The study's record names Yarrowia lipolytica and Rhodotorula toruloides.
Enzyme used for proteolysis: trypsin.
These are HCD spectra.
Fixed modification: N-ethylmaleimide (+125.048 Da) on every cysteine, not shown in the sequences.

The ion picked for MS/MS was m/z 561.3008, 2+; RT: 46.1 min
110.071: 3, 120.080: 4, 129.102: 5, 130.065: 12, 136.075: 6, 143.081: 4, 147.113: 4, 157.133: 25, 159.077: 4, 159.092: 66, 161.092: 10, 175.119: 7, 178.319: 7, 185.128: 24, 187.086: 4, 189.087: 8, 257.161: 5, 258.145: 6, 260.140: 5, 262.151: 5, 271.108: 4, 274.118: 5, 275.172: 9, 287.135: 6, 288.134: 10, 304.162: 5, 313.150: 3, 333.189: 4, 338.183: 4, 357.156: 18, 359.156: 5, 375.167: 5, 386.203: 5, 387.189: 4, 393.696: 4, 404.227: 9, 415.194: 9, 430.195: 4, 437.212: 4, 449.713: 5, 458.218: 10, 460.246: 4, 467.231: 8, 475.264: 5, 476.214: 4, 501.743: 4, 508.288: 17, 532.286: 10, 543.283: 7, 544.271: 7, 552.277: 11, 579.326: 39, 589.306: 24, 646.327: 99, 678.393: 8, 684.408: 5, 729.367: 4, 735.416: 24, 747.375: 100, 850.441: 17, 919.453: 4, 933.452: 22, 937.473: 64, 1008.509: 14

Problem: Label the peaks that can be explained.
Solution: [(937.473, "y9"), (579.326, "y5"), (157.133, "a2"), (735.416, "y7"), (185.128, "b2"), (508.288, "y4"), (850.441, "y8"), (1008.509, "y10"), (678.393, "y6"), (543.283, "b6"), (175.119, "y1"), (136.075, "Y immonium"), (359.156, "int SDGV"), (387.189, "b4"), (338.183, "y2")]

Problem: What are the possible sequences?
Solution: LASDGVAGLYR
Assignment confidence: almost certain
Not ruled out: none in contention

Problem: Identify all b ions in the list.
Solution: b2, b4 and b6.

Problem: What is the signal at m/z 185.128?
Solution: The peak at m/z 185.128 is the ion b2, which here means the first 2 residues (LA), charge 1+.

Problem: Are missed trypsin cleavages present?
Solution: None were missed.